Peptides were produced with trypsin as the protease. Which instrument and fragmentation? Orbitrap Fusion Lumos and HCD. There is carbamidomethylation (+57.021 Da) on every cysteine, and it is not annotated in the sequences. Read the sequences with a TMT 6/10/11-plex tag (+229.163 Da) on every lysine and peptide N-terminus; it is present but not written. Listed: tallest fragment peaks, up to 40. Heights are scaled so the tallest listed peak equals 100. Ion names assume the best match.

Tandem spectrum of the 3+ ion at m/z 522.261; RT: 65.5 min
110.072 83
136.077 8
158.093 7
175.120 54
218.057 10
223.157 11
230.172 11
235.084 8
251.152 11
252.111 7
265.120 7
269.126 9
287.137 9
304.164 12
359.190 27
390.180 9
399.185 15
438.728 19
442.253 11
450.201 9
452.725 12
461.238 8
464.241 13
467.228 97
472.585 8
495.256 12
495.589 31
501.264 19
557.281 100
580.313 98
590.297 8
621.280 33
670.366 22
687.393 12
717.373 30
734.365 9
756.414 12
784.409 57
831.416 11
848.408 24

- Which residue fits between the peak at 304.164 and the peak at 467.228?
  Delta = 163.064; match: tyrosine (Y) (residue mass 163.063).

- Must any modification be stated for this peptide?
  Yes. What should be reported: oxidation on M1.

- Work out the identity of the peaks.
  y1+ +R 175.120; y2+ +E 304.164; y3+ +Y 467.228; y4+ +L 580.313; y5+ +H 717.373; y5++ 359.190; y6+ +N 831.416; b3+ +M[Oxidation]ED 621.280; b4+ +L 734.365; b5+ +N 848.408; y1-NH3+ 158.093; y2-NH3+ 287.137; y3-NH3+ 450.201; y7-NH3++ 464.241; b2-CH4SO+ 442.253; b3-CH4SO+ 557.281; b4-CH4SO+ 670.366; b5-CH4SO+ 784.409; int(HL-CO) 223.157; int(HL) 251.152; int(NH) 252.111; imm H 110.072; imm Y 136.077; intact tag 230.172

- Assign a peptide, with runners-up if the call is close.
  M[Oxidation]EDLNHLYER
Posterior probability: 99%
Runners-up: none